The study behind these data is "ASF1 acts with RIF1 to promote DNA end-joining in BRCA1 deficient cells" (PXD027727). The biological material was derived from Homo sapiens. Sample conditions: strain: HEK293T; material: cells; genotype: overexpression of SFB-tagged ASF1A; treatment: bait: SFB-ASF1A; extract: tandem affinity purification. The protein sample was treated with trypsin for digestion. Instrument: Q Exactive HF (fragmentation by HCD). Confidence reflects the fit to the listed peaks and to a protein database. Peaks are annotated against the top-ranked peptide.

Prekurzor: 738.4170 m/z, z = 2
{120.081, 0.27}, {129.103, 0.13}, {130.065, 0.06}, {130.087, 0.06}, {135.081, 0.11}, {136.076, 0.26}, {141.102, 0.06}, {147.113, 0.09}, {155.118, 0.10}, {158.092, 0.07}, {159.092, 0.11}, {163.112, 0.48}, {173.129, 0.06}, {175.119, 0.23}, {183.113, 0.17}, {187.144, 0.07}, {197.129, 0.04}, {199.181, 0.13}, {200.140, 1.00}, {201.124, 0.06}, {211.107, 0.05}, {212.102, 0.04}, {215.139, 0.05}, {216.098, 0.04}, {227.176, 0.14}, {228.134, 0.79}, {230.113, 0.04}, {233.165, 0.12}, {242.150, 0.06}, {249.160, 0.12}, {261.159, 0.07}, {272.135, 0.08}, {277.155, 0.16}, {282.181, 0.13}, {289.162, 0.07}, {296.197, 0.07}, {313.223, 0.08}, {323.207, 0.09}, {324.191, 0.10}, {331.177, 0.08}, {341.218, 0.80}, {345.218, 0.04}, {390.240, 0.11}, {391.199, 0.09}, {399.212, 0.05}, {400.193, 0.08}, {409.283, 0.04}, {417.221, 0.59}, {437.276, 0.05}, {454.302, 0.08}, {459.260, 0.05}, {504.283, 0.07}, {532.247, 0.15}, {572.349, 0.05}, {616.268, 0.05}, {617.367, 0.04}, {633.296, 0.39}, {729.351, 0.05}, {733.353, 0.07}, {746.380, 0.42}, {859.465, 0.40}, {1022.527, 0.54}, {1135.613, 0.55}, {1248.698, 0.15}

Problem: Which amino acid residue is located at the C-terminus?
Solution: R (arginine).

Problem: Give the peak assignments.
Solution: immonium Y 136.076, y1-NH3+ 158.092, y1+ 175.119, internal-LT-CO 187.144, internal-LT-H2O 197.129, internal-LI-CO 199.181, a2+ 200.140, b2-NH3+ 211.107, internal-LT 215.139, internal-LI 227.176, b2+ 228.134, internal-LY-CO 249.160, y2-NH3+ 272.135, internal-LY 277.155, y2+ 289.162, a3+ 313.223, b3-H2O+ 323.207, b3-NH3+ 324.191, b3+ 341.218, internal-ILY 390.240, y3-H2O+ 399.212, y3-NH3+ 400.193, y3+ 417.221, b4-NH3+ 437.276, b4+ 454.302, y4+ 532.247, y5-NH3+ 616.268, b5+ 617.367, y5+ 633.296, y6-NH3+ 729.351, y6+ 746.380, y7+ 859.465, y8+ 1022.527, y9+ 1135.613, y10+ 1248.698

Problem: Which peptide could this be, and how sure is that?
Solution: NLILYLLTDQNR (prob. 99%)

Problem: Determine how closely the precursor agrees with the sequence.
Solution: Calculated m/z 738.4145 implies an error of +3.4 ppm.

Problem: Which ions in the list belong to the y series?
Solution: y1, y2, y3, y4, y5, y6, y7, y8, y9 and y10.